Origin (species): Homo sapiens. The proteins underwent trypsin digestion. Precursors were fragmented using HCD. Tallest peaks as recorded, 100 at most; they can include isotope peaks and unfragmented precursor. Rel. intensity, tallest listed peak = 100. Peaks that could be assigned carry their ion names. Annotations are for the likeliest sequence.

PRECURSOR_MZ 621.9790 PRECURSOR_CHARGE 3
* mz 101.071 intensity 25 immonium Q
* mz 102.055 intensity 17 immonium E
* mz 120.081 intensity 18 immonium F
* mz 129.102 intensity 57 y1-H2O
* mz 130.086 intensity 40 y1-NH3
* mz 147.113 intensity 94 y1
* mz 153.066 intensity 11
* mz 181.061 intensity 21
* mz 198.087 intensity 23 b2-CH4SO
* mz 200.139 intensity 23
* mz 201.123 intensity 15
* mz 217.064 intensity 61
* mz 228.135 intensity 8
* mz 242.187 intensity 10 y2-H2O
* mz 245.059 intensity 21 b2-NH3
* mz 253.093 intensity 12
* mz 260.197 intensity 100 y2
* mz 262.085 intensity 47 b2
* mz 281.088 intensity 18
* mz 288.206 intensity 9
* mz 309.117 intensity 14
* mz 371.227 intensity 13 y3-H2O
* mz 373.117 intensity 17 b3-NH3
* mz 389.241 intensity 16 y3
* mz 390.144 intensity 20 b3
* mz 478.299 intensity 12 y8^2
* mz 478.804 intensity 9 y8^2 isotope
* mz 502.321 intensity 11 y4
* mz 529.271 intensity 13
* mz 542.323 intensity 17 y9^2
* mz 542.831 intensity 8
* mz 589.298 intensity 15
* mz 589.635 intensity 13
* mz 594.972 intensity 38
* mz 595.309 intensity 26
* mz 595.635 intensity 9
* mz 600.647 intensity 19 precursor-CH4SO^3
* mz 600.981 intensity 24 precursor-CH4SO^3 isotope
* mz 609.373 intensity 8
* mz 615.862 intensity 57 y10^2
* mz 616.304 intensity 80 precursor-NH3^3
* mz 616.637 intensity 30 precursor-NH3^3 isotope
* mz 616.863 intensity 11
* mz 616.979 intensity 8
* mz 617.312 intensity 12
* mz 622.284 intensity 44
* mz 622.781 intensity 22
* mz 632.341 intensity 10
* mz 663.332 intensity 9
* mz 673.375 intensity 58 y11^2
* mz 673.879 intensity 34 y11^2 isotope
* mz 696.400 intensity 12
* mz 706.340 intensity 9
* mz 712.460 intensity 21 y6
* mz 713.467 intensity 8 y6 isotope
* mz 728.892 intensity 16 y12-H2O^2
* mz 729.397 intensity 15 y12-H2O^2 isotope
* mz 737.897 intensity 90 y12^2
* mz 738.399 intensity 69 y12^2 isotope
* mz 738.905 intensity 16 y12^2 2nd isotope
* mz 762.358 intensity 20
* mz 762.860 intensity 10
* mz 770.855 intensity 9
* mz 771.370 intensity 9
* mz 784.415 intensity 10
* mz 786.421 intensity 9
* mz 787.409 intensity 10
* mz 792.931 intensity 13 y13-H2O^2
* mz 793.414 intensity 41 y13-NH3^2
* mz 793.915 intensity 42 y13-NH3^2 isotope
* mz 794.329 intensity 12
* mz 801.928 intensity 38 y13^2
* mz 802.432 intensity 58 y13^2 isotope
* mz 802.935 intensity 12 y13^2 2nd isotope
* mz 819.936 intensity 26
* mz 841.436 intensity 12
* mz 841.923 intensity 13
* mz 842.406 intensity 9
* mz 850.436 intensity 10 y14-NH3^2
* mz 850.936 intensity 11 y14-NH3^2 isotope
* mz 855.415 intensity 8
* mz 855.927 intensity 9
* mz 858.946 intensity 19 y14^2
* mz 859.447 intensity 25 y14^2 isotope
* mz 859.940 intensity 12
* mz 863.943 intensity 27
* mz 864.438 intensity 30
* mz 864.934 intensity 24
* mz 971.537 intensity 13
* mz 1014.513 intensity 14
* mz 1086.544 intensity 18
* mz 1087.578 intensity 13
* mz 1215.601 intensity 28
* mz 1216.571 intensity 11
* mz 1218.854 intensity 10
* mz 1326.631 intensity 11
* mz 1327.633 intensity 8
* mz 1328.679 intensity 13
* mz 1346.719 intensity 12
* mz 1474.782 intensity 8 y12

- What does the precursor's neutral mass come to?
  Mass (neutral) 1862.915 Da, computed as (m/z − 1.00728) × 3.

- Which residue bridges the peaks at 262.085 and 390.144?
  Observed difference: 128.059. Matching residue: glutamine (Q). Residue mass: 128.059.

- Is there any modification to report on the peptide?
  Yep: oxidation on M1.

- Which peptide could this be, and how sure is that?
  M[+15.9949]NQEDFQSRPILELK
Estimated confidence: secure

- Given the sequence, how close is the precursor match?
  That is an error of -2.4 ppm, since the calculated m/z is 621.9805.

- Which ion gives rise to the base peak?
  At m/z 260.197: y2, corresponding to the last 2 residues (LK), charge 1+.

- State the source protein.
  Engulfment and cell motility protein 1 (ELMO1, Q92556), residues 523 to 537.

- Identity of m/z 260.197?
  The peak at m/z 260.197 is y2: the last 2 residues (LK), charge 1+.